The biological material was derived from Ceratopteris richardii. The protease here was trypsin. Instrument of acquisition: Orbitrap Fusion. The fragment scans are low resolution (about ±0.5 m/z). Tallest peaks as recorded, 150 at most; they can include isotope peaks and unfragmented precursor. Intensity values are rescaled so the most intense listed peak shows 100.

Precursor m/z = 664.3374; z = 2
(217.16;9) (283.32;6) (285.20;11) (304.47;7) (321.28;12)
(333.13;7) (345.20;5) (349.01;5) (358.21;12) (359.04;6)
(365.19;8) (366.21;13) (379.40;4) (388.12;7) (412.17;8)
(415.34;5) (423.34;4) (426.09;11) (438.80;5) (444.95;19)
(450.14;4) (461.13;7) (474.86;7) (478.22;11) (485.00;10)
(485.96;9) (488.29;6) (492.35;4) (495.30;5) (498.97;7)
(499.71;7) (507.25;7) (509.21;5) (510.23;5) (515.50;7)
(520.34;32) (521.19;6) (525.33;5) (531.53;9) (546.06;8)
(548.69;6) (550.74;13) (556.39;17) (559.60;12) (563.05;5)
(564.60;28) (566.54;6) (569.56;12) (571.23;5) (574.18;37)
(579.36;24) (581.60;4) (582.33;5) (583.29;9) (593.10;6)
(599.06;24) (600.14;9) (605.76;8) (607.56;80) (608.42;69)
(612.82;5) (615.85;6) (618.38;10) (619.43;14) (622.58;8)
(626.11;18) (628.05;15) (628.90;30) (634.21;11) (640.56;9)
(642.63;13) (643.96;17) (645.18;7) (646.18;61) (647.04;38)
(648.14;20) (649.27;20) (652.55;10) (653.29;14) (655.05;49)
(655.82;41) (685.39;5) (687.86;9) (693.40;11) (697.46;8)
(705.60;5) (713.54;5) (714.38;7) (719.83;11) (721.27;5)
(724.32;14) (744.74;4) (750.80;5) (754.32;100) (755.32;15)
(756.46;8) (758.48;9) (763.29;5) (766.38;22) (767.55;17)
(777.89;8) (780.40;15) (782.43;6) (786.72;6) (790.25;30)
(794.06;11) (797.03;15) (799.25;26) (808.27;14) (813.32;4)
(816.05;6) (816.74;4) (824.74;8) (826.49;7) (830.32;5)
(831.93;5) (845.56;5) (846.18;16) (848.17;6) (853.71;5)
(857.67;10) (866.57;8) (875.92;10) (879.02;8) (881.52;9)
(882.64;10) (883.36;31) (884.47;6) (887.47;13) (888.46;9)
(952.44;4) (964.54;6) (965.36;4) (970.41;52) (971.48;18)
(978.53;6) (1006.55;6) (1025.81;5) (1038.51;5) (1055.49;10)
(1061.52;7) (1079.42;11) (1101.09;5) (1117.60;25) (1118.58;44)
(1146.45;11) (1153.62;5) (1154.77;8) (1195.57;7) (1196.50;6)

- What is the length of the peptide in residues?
  The peptide is 11 residues long.

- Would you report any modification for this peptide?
  No, there is none to report.

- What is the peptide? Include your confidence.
  LPFSEFSPTFR
Match probability: 99%

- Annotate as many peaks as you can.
  358.21 → b3+
520.34 → y4+
521.19 → y4+ iso1
574.18 → b5+
607.56 → y5+ or y10++
655.05 → precursor-H2O++
721.27 → b6+
754.32 → y6+
755.32 → y6+ iso1
790.25 → b7-H2O+
808.27 → b7+
883.36 → y7+
884.47 → y7+ iso1
887.47 → b8-H2O+
888.46 → b8-H2O+ iso1
952.44 → y8-H2O+
970.41 → y8+
971.48 → y8+ iso1
1006.55 → b9+
1117.60 → y9+
1153.62 → b10+

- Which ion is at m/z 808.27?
  The signal at m/z 808.27 corresponds to b7+, namely the first 7 residues (LPFSEFS), charge 1+.

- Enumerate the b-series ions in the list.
  b3, b5, b6, b7, b9 and b10.